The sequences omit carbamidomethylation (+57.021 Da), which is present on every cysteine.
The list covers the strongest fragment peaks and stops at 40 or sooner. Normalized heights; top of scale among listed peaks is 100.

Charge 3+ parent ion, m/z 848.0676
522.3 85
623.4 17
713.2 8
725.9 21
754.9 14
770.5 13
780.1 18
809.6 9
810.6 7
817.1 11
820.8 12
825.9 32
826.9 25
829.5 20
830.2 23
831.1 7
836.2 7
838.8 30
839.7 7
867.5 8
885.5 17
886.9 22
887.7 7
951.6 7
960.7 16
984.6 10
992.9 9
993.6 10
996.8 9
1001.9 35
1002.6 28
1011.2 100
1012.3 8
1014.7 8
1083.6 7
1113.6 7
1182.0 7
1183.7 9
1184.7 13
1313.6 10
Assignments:
522.3,y4
623.4,y5 +T
770.5,y6 +F
885.5,y7 +D
984.6,y8 +V
1113.6,y9 +E
1014.7,y18^2+
780.1,b14^2+
829.5,b15^2+ +V
886.9,b16^2+ +D
960.7,b17^2+ +F
1011.2,b18^2+ +T
1182.0,b21^2+ +PPF
867.5,y7-H2O
951.6,b17-H2O^2+
1001.9,b18-H2O^2+
Proposed peptide: ITYHPDGPEGQAYEVDFTPPFR[Label:13C(6)], probable
Modifications: a heavy SILAC label on R22 | Chemical formula: C111[13C]6H162N28O36 | Calculated mass: 2541.1908 Da | Mass error: -3.9 ppm | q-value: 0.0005 | Protein match: Lysine--tRNA ligase (Kars1, Q99MN1) | Residues: 369-390 | Protein's organism: Mus musculus

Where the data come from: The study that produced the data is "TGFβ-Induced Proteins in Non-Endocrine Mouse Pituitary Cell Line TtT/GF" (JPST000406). The sample analysed here came from Mus musculus. Sample conditions: strain: TtT/GF; material: cultured cells; silac mix: vehicle (light) and TGFβ (heavy); fraction: fraction 3. The peptides result from digestion with trypsin. Spectrometer: LTQ Orbitrap. MS2 resolution: low (0.5 m/z tolerance).